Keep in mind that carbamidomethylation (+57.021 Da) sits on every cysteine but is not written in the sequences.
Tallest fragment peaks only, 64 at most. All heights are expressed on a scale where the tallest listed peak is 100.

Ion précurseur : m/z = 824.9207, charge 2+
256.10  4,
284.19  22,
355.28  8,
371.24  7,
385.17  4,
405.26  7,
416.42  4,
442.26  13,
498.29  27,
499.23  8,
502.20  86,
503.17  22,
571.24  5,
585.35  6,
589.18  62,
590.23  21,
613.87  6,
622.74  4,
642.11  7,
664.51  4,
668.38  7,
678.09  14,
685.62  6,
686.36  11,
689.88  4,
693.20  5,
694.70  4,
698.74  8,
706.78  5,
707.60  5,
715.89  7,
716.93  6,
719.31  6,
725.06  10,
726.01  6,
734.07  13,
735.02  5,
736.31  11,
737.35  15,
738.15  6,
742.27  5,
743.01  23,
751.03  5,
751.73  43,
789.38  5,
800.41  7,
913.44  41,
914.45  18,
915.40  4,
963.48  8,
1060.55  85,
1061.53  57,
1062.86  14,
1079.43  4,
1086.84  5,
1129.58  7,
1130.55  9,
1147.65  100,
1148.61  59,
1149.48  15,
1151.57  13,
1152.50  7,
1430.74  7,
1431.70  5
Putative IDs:
- DRLISTNLFSPWAE 0.99
Mods: none; Molecular formula: C75H113N19O23; Error: +0.7 ppm; Protein match: General negative regulator of transcription subunit 2 (not2, P87240); Position in protein: 168-181; Species: Schizosaccharomyces pombe; Measured neutral mass: 1647.827 Da; Order not fixed by the main ion series: D1-L3
Assignments:
  385.17 b3+
  405.26 y3+
  498.29 b4+
  499.23 b4+ 13C
  502.20 y4+
  503.17 y4+ 13C
  571.24 y5-H2O+
  585.35 b5+
  589.18 y5+
  590.23 y5+ 13C
  668.38 b6-H2O+
  686.36 b6+
  715.89 b12++
  719.31 y6-NH3+
  736.31 y6+
  751.73 b13++
  800.41 b7+
  913.44 b8+
  914.45 b8+ 13C
  963.48 y8+
  1060.55 b9+
  1061.53 b9+ 13C
  1129.58 b10-H2O+
  1130.55 b10-NH3+
  1147.65 b10+
  1148.61 b10+ 13C
  1151.57 y10+
  1152.50 y10+ 13C
  1430.74 b12+
  1431.70 b12+ 13C

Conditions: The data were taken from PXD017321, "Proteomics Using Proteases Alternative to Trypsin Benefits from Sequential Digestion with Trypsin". Biological source: Schizosaccharomyces pombe OY26. The sample: strain: oy26; material: whole cell lysate; extract: in-gel digest with GluC. Proteolysis was carried out with Glu-C. Instrument: LTQ Orbitrap Elite (fragmentation by CID). Fragment masses are of low resolution, good to about 0.5 m/z.